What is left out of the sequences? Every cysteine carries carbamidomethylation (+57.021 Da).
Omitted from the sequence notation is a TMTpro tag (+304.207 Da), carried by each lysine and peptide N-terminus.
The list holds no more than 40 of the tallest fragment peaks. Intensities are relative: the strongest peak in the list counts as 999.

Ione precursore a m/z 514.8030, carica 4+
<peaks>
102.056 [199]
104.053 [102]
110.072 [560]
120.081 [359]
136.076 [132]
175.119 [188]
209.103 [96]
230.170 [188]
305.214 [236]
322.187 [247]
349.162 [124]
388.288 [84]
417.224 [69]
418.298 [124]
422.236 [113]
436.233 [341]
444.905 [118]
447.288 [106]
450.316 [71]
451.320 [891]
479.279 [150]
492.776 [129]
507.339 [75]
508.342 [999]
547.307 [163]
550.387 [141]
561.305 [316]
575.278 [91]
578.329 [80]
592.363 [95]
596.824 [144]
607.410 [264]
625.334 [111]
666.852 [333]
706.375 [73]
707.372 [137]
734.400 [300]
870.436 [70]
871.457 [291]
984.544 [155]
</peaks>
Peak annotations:
  451.32 y1
  508.34 y2
  607.41 y3
  418.30 b1
  734.40 b5
  871.46 b6
  436.23 b6 2+
  984.54 b7
  492.78 b7 2+
  561.31 b8 2+
  596.82 b9 2+
  625.33 b10 2+
  417.22 b10 3+
  666.85 b11-H2O 2+
  209.10 int. HA
  322.19 int. IHA
  110.07 imm H
  305.21 cleaved tag
Leading candidate: LSGGDHIHAGTVVGK (confidence 0.99)
Elemental formula: C78[13C]14H152N22[15N]4O26
Monoisotopic mass: 2055.1722 Da
Cleavages seen: 10 of 14
Neutral mass: 2055.183 Da

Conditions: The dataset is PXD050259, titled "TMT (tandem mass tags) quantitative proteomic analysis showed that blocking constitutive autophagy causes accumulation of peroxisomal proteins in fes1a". The sample analysed here came from Arabidopsis thaliana. Sample conditions: material: seedlings; medium: MS solid medium. The enzyme used for digestion was trypsin. Spectra were acquired by HCD fragmentation; the instrument was Q Exactive HF.